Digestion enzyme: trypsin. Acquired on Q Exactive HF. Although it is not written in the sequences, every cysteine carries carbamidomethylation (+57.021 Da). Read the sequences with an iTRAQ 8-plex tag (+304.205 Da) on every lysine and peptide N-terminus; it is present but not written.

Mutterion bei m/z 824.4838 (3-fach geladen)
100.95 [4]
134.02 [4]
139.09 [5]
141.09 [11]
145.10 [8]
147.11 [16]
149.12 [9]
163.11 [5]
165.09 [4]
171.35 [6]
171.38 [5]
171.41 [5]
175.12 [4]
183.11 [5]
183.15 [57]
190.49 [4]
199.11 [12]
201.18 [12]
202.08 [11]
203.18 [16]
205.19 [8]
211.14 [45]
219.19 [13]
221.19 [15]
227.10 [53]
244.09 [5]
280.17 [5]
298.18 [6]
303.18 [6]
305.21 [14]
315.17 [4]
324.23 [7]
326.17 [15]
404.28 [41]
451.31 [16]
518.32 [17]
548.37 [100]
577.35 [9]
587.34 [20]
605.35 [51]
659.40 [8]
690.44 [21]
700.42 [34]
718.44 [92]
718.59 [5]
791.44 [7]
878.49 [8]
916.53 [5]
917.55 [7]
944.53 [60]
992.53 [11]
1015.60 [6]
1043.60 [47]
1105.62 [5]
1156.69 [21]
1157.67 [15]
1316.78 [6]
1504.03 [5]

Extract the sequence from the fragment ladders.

The precursor ion (m/z 824.4838, charge 3+) has a neutral mass of 2470.430 Da.

We read the y series from the C-terminus, starting from water plus a proton (19.018):
y1 451.31: +432.29 = K(+304.21)
y2 548.37: +97.06 = P
y4 791.44: +243.07 = a mass that would fit D + Q, or E + N
y5 878.49: +87.05 = S
y6 992.53: +114.04 = N
y7 1105.62: +113.09 = L/I
End of the y ladder to MH+: 1365.82 = an unread stretch

Beginning at a proton (1.007), read the b ions from the N-terminus:
b1 404.28: +403.27 = V with the terminal +304.21
b2 518.32: +114.04 = N
b3 605.35: +87.03 = S
b4 718.44: +113.09 = L/I
b6 944.53: +226.09 = a mass that would fit E + P
b7 1043.60: +99.07 = V
b8 1156.69: +113.09 = L/I

The complement of y 1105.62 lies 210.13 from b 1156.69: a mass that would fit L/I + P

Combined: VNSL{226.09}VL{210.13}LNS{243.07}PK. These steps give only the mass of each gap. L stands for leucine or isoleucine, which have the same mass.

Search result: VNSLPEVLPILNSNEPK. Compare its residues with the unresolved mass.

226.09 Da is PE, whose residues add up to 226.095.
210.13 Da is PI, whose residues add up to 210.137.
243.07 Da is NE, whose residues add up to 243.086.
The whole peptide comes to 2470.426 Da, against 2470.430 measured.

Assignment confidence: 0.99
Peaks accounted for: y1 (451.31); y2 (548.37); y4 (791.44); y5 (878.49); y6 (992.53); y7 (1105.62); b1 (404.28); b2 (518.32); b3 (605.35); b4 (718.44); b6 (944.53); b7 (1043.60); b8 (1156.69); y3-H2O (659.40); b3-H2O (587.34); b4-H2O (700.42); a3 (577.35); a4 (690.44); a6 (916.53); a7 (1015.60); int. LP-CO (183.15); int. PE-CO (199.11); int. NS (202.08); int. LP (211.14); int. PE (227.10); int. NE (244.09); int. NSL (315.17); cleaved tag (305.21)